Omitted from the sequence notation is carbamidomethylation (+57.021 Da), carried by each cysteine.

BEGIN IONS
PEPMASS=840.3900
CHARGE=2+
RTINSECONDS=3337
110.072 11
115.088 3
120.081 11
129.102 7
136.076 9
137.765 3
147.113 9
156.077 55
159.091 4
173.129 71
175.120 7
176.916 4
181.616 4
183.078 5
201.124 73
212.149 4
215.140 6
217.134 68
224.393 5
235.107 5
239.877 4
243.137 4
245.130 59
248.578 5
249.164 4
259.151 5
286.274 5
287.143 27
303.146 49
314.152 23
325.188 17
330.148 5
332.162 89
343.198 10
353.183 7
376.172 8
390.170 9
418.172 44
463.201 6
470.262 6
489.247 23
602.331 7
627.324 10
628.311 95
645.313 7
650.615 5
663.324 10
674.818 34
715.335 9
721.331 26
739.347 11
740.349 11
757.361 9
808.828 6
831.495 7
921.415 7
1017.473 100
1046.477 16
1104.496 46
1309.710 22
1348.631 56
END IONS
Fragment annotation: 110.072 immonium H | 120.081 immonium F | 136.076 immonium Y | 156.077 y1 | 173.129 a2 | 201.124 b2 | 217.134 internal PF-CO | 235.107 internal FS | 245.130 internal PF | 303.146 y2 | 314.152 b3-H2O | 332.162 b3 | 376.172 internal MPF | 390.170 internal PYE | 418.172 y3 | 463.201 internal MPFS | 628.311 y5 | 645.313 b6-H2O | 663.324 b6 | 674.818 y11^2 | 715.335 internal PYEPLN[+0.9840] | 739.347 y6-H2O | 740.349 y12^2 | 757.361 y6 | 1017.473 y8 | 1104.496 y9 | 1348.631 y11
Ranked matches:
#1 SLMPFSPYEPLN[+0.9840]FH, 0.99
Calculated mass: 1678.7701 Da
Precursor error: -2.8 ppm
Protein match: Clusterin (CLU, P10909)
Protein positions: 228-241
Measured neutral mass: 1678.765 Da
Stretches of unproven order: S1-L2, P4-F5, P7-Y8, P10-L11

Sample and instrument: Sampled organism(s): Homo sapiens. Dissociation method: HCD.